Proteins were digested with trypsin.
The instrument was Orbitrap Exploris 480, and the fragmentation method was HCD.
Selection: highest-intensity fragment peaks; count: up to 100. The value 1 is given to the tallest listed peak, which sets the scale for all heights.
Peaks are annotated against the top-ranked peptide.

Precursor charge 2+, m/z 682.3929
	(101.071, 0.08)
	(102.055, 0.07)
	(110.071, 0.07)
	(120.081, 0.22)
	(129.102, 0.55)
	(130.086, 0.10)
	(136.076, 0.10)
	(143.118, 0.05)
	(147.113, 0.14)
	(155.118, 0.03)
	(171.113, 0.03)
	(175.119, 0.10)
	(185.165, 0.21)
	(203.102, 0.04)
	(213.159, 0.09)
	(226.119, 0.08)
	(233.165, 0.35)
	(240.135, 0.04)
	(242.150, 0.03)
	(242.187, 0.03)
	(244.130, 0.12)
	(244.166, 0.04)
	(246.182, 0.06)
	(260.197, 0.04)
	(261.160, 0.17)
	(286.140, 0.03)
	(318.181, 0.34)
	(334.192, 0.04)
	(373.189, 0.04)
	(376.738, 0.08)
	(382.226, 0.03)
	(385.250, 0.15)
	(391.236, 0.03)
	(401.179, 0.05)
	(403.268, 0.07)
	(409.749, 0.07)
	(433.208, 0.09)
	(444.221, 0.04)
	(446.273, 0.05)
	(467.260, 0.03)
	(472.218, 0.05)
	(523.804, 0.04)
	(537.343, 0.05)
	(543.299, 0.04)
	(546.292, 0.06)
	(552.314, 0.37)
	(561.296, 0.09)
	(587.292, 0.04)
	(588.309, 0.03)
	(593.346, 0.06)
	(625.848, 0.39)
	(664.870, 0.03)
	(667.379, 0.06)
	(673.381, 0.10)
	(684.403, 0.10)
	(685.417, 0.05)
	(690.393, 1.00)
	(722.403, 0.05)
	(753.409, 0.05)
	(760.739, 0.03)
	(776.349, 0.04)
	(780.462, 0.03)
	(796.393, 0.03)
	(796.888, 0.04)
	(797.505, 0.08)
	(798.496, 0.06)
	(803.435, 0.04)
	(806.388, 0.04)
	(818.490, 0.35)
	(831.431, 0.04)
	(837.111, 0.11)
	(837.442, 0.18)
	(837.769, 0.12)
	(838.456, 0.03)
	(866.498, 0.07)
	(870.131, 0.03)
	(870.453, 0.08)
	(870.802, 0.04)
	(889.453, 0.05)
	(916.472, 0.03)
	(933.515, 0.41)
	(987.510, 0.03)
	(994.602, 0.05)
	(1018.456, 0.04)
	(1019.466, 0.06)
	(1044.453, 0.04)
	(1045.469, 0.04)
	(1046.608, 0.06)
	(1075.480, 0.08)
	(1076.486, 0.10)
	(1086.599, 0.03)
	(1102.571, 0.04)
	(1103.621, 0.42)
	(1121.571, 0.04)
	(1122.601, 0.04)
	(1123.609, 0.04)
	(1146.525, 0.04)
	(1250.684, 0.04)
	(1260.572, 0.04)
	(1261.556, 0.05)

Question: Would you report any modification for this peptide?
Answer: No, none.

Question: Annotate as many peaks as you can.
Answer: 175.119 [y1+], 446.273 [y4+], 593.346 [y5+], 690.393 [y6+], 818.490 [y7+], 409.749 [y7++], 933.515 [y8+], 467.260 [y8++], 1046.608 [y9+], 523.804 [y9++], 1103.621 [y10+], 552.314 [y10++], 1250.684 [y11+], 625.848 [y11++], 261.160 [b2+], 318.181 [b3+], 546.292 [b5+], 1086.599 [y10-NH3+], 233.165 [a2+], 673.381 [precursor-H2O++], 143.118 [GL-CO internal], 171.113 [GL internal], 244.130 [DK internal], 286.140 [GLD internal], 433.208 [FGLD internal], 120.081 [imm(F)]

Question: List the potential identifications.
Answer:
* LFGLDKPFGTIR | confident

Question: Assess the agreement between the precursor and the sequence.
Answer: m/z calculated: 682.3903. Resulting error: +3.9 ppm.

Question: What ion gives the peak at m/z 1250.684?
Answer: m/z 1250.684 is identified as y11+, representing the last 11 residues (FGLDKPFGTIR), charge 1+.